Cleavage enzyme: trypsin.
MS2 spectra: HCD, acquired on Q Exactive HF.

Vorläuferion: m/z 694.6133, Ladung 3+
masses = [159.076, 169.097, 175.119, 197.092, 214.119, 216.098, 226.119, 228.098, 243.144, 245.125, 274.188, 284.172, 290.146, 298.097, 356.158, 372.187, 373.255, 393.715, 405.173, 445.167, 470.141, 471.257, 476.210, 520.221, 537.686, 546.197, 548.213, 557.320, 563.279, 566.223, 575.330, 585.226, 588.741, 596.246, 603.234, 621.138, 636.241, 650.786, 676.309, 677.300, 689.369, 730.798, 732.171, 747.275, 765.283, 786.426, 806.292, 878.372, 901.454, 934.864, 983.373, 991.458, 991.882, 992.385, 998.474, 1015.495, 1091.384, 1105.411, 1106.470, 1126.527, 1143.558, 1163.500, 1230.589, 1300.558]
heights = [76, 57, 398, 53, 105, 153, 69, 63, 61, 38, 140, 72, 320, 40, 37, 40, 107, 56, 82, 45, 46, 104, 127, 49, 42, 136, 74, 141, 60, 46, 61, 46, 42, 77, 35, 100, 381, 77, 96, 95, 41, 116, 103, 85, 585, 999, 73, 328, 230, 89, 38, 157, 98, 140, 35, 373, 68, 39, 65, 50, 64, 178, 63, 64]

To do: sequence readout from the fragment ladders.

With a charge of 3+, the precursor at m/z 694.6133 amounts to 2080.818 Da as a neutral molecule.

y series, C-terminal residue first, counted from water plus a proton (19.018):
y1 175.119: +156.101 = R
y2 290.146: +115.027 = D
y3 405.173: +115.027 = D
y4 476.210: +71.037 = A
y5 636.241: +160.031 = C(+57.02)
y6 765.283: +129.042 = E
y7 878.372: +113.089 = L/I
y8 991.458: +113.086 = L/I
y9 1106.470: +115.012 = D
y10 1163.500: +57.030 = G
y11 1300.558: +137.058 = H
MH+ - last y ion: 781.27 = a gap, not read here

b ladder from the N-terminus, baseline proton = 1.007:
b2 214.119: +213.112 = a gap that fits G + R, or N + V (order open)
b4 471.257: +257.138 = a gap that fits E + K, or R + T (order open)
b ion 1091.384: +620.127 = a gap, not read here

b 471.257 plus y 1300.558 differs from the neutral mass plus two protons by 311.02 = a gap, not read here

These singly charged ions give only part of the sequence: (213.112 Da)(257.138 Da)(311.02 Da)HGDLLEC[+57.0215]ADDR. Mass does not tell L from I, so L stands for either.

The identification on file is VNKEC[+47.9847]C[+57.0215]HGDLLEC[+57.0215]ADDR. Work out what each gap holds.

213.112 Da is VN, whose residues add up to 213.111.
257.138 Da is KE, whose residues add up to 257.138.
311.02 Da is C[+47.9847]C[+57.0215], whose residues add up to 311.025.
Calculated mass 2080.825 Da; observed 2080.818 Da.

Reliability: fairly confident
Peak annotations: {"y1": 175.119, "b2-NH3": 197.092, "b2": 214.119, "internal-NK": 243.144, "y2": 290.146, "internal-C[+57.0215]H": 298.097, "internal-NKE": 372.187, "y3": 405.173, "b4": 471.257, "y4": 476.210, "b9-NH3++": 537.686, "b9++": 546.197, "y5": 636.241, "y11++": 650.786, "y12++": 730.798, "y6-H2O": 747.275, "y6": 765.283, "y13++": 806.292, "y7": 878.372, "y15++": 934.864, "y16-NH3++": 983.373, "y8": 991.458, "y16++": 991.882, "y16++ M+1": 992.385, "b9": 1091.384, "y9": 1106.470, "y10": 1163.500, "y11": 1300.558}